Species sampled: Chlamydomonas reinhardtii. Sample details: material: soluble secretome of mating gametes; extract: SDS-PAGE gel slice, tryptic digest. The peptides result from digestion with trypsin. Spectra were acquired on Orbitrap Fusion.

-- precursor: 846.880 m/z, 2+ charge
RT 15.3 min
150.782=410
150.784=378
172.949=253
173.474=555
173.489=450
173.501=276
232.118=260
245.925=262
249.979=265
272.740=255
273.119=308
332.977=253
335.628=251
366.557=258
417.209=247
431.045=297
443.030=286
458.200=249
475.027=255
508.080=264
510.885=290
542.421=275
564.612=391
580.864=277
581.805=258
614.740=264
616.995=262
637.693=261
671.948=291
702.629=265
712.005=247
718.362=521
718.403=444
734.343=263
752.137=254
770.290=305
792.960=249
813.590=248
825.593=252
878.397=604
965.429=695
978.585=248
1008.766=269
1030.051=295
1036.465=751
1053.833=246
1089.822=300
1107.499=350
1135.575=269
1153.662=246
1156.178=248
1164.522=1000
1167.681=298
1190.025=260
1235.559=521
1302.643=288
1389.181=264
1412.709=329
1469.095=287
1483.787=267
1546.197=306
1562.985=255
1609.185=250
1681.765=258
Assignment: NASNAAGAASGSSSGAQER - high
PTMs: none
Explained intensity: 23%
Bond coverage: 8 of 18
Species: Chlamydomonas reinhardtii
Measured neutral mass: 1691.745 Da
Order not shown by the fragments: N1-S3, N4-A5, G11-S12, S13-R19
Annotated peaks:
150.782=410 (?)
150.784=378 (?)
172.949=253 (?)
173.474=555 (?)
173.489=450 (?)
173.501=276 (?)
232.118=260 (?)
245.925=262 (?)
249.979=265 (?)
272.740=255 (?)
273.119=308 (b3+)
332.977=253 (?)
335.628=251 (?)
366.557=258 (?)
417.209=247 (?)
431.045=297 (?)
443.030=286 (?)
458.200=249 (b5+)
475.027=255 (?)
508.080=264 (?)
510.885=290 (?)
542.421=275 (?)
564.612=391 (?)
580.864=277 (?)
581.805=258 (?)
614.740=264 (?)
616.995=262 (?)
637.693=261 (?)
671.948=291 (?)
702.629=265 (?)
712.005=247 (?)
718.362=521 (?)
718.403=444 (?)
734.343=263 (y7+)
752.137=254 (?)
770.290=305 (?)
792.960=249 (?)
813.590=248 (?)
825.593=252 (?)
878.397=604 (y9+)
965.429=695 (y10+)
978.585=248 (?)
1008.766=269 (?)
1030.051=295 (?)
1036.465=751 (y11+)
1053.833=246 (?)
1089.822=300 (?)
1107.499=350 (y12+)
1135.575=269 (?)
1153.662=246 (?)
1156.178=248 (?)
1164.522=1000 (y13+)
1167.681=298 (?)
1190.025=260 (?)
1235.559=521 (y14+)
1302.643=288 (?)
1389.181=264 (?)
1412.709=329 (?)
1469.095=287 (?)
1483.787=267 (?)
1546.197=306 (?)
1562.985=255 (?)
1609.185=250 (?)
1681.765=258 (?)